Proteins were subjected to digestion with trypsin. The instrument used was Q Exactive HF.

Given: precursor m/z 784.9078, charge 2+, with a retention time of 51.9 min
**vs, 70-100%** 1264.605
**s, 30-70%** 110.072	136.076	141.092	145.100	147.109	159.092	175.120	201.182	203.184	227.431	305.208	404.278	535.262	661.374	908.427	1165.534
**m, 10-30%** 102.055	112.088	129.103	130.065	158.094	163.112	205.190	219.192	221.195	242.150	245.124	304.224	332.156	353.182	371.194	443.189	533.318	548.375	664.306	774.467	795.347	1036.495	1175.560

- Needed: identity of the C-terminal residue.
  Arginine, written R.

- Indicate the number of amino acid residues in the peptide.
  Residue count: 10.

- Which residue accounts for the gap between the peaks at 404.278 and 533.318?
  The two peaks differ by 129.040; this matches glutamate (E), residue mass 129.043.

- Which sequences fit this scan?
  {"[iTRAQ8plex]-VEQLMEWSSR": "confident, 99%"}

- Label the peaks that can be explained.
  - 1165.534: y9
- 404.278: b1
- 175.120: y1
- 535.262: y4
- 159.092: W immonium
- 661.374: b3
- 908.427: y7
- 1036.495: y8
- 774.467: b4
- 353.182: int. EQL-H2O
- 664.306: y5
- 242.150: int. QL
- 158.094: y1-NH3
- 533.318: b2
- 795.347: y6
- 332.156: y3-NH3
- 112.088: R-NH3 immonium
- 102.055: E immonium
- 245.124: y2-NH3
- 371.194: int. EQL

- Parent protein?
  Tumor suppressor candidate 3 (TUSC3, A0A8C2RUW9), residues 53 to 62.